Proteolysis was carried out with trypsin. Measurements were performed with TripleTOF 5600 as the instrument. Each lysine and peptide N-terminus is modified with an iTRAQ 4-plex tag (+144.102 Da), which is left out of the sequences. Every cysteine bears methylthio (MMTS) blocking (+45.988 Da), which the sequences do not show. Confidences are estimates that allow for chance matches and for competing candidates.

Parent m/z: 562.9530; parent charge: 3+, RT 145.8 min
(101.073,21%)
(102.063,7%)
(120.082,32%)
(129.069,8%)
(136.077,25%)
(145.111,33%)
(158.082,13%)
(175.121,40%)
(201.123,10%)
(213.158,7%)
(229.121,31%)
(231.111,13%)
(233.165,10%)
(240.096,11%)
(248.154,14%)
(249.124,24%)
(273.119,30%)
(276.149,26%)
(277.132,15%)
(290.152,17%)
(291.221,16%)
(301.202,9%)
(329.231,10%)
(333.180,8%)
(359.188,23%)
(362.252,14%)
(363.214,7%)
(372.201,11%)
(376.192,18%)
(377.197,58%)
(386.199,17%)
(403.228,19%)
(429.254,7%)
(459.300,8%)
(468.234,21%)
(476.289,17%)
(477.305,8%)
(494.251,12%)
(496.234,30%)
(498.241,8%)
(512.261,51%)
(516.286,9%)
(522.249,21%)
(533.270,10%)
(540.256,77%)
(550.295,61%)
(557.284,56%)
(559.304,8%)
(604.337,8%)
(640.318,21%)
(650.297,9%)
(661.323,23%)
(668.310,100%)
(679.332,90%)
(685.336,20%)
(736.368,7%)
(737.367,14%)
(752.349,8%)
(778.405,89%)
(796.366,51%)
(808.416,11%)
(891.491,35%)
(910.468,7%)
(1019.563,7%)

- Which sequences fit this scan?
  MTYQQLVEFLDR [secure]

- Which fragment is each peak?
  120.082 [immonium F], 136.077 [immonium Y], 175.121 [y1], 213.158 [int LV], 248.154 [a1], 273.119 [y2-17], 276.149 [b1], 290.152 [y2], 359.188 [b2-18], 377.197 [b2], 386.199 [y3-17], 403.228 [y3], 512.261 [a3], 522.249 [b3-18], 533.270 [y4-17], 540.256 [b3], 550.295 [y4], 557.284 [precursor-17(3+)], 640.318 [a4], 650.297 [b4-18], 661.323 [y5-18], 668.310 [b4], 679.332 [y5], 778.405 [y6], 796.366 [b5], 891.491 [y7], 1019.563 [y8]

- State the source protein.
  Uncharacterized protein (DN052_14835, A0A2W1JZT8), residues 1 to 12.

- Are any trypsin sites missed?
  There are none.

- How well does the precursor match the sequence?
  Theoretical m/z = 562.9596, thus error = -11.7 ppm.